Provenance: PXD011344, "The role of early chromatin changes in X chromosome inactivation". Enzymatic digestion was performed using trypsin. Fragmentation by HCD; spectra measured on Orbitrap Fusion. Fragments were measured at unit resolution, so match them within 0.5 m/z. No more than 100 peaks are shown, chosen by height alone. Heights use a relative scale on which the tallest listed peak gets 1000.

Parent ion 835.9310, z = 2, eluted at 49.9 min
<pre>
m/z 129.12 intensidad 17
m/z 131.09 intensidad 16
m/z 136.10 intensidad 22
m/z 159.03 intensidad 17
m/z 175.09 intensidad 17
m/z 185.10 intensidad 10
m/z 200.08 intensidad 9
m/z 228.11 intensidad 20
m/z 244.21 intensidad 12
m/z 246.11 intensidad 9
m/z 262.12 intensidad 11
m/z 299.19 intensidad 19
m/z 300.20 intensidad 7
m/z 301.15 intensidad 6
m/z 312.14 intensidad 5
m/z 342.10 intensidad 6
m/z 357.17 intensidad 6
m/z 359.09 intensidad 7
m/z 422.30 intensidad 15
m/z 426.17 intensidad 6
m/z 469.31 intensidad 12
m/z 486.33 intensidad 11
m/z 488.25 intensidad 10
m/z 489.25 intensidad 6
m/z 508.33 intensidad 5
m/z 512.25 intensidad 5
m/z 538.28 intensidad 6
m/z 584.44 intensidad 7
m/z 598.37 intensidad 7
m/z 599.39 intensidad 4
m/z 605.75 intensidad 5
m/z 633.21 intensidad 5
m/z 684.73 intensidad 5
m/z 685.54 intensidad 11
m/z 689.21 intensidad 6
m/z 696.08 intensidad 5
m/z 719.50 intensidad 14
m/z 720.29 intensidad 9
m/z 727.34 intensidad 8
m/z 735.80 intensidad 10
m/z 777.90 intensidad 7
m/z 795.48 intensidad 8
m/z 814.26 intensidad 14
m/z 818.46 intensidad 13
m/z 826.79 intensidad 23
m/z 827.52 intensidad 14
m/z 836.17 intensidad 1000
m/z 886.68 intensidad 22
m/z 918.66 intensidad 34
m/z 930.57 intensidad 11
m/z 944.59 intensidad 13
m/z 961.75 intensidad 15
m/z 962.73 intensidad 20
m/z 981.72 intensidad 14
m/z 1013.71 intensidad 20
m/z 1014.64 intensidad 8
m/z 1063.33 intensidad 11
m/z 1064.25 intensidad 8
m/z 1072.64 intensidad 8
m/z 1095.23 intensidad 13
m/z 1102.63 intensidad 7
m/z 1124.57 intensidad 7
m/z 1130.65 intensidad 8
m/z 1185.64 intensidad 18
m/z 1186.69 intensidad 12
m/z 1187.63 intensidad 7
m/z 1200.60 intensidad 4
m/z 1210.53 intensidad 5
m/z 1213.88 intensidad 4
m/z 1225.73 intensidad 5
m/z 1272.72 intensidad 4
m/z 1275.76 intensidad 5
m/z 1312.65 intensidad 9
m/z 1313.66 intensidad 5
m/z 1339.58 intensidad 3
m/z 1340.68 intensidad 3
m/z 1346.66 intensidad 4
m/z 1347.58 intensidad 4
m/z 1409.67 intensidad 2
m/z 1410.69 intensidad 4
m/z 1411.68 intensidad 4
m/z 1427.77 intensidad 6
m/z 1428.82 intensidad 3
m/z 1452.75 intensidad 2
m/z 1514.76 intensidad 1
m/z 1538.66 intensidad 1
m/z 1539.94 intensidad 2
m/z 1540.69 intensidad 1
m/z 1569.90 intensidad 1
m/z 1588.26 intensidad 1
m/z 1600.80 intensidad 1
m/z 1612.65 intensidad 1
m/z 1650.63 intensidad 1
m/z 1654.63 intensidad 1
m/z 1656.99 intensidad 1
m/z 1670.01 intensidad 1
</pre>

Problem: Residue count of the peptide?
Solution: Length: 14 residues.

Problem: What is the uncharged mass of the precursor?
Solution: 1669.847 Da = 2 × (m/z − 1.00728).

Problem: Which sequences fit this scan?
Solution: SRDSTYSFLQPLTR
Match probability: 95%

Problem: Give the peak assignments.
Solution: 136.10 imm Y; 175.09 y1; 244.21 b2; 342.10 b3-NH3; 359.09 b3; 486.33 y4; 727.34 y6; 826.79 precursor-H2O 2+; 944.59 b8; 961.75 y8; 1124.57 y9; 1185.64 b10; 1186.69 b10 isotope; 1225.73 y10; 1312.65 y11; 1313.66 y11 isotope; 1409.67 y12-H2O; 1427.77 y12; 1428.82 y12 isotope

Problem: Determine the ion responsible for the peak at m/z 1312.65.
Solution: You are looking at y11 at m/z 1312.65, which corresponds to the last 11 residues (STYSFLQPLTR), charge 1+.

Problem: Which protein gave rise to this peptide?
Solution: Zinc finger protein 318 (Znf318, Q99PP2), residues 1693 to 1706.